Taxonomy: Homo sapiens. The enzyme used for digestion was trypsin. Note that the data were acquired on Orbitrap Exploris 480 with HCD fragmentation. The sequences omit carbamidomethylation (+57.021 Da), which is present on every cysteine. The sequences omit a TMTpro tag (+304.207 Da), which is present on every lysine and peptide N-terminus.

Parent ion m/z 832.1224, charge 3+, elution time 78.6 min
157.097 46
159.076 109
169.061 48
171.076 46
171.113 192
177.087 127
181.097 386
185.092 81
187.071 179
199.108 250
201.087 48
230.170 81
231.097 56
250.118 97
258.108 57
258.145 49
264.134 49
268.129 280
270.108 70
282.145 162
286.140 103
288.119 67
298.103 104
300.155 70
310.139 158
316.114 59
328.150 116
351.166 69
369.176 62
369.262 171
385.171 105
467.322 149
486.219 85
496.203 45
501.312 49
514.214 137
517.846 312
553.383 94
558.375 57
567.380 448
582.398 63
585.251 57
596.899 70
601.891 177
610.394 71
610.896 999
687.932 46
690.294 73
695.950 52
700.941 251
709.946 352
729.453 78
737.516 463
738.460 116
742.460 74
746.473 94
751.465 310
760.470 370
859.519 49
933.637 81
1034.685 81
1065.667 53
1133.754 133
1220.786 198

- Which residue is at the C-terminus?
  S = serine.

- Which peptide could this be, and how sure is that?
  1. KPVTVSPTTPTSPTEGEAS - 99%

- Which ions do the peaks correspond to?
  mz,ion
610.896,b6 2+
737.516,b1
567.380,b5 2+
181.097,internal PT-H2O
760.470,b9 2+
709.946,b8 2+
517.846,b4 2+
751.465,b9-H2O 2+
268.129,internal SPT-H2O
700.941,b8-H2O 2+
199.108,internal PT
1220.786,b6
171.113,internal PT-CO
187.071,internal EG
601.891,b6-H2O 2+
369.262,b1 2+
282.145,internal PTT-H2O
310.139,internal PTE-H2O
467.322,b3 2+
514.214,internal PTEGE
1133.754,b5
177.087,y2
328.150,internal PTE
159.076,y2-H2O
385.171,internal PTEG
298.103,internal EGE-H2O
286.140,internal SPT
185.092,internal SP
1034.685,b4
933.637,b3
690.294,y7
300.155,internal PTT
288.119,y3-H2O
316.114,internal EGE
258.108,internal GEA
558.375,b5-H2O 2+
585.251,internal PTEGEA
231.097,internal TE
859.519,b11 2+
169.061,internal EG-H2O
201.087,internal EA
157.097,internal SP-CO

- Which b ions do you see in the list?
  b1, b3, b4, b5, b6, b8, b9 and b11.